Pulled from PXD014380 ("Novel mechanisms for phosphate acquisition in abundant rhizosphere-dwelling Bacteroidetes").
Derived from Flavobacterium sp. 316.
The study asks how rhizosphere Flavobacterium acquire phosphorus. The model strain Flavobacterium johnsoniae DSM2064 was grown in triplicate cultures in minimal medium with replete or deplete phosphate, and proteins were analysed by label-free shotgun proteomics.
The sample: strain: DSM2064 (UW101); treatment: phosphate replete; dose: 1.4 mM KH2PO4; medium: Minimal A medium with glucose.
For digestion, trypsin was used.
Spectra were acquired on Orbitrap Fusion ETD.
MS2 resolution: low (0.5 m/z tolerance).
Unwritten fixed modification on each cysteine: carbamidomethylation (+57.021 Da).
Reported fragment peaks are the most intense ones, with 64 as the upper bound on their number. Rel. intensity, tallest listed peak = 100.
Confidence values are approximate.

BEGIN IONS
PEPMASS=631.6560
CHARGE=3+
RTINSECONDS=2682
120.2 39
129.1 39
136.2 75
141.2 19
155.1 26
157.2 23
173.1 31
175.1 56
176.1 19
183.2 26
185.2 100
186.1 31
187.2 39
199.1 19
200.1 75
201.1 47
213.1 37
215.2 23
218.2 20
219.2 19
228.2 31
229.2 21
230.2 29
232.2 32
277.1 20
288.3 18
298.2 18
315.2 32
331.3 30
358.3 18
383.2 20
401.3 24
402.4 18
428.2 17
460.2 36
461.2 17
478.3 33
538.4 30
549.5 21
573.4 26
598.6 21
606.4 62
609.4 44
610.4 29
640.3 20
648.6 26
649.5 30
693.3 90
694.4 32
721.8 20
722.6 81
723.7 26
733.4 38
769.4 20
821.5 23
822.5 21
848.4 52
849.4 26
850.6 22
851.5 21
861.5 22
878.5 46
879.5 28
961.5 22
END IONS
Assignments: 175.1 is y1 | 232.2 is y2 | 331.3 is y3 | 478.3 is y4 | 606.4 is y6 | 693.3 is y7 | 821.5 is y8 | 878.5 is y9 | 213.1 is b2 | 640.3 is b6 | 769.4 is b7 | 215.2 is y2-NH3 | 861.5 is y9-NH3 | 185.2 is a2 | 120.2 is Imm-F | 694.4 is y7 isotope | 879.5 is y9 isotope
Assignment: VIGEQLEM[Oxidation]VGQSGAFVGR
Conf.: 99%
Chemical formula: C81H133N23O27S; Theoretical neutral mass: 1891.9462 Da; Neutral mass: 1891.946 Da; Stretches of unproven order: V1-I2, G3-L6, M8-V9, G13-A14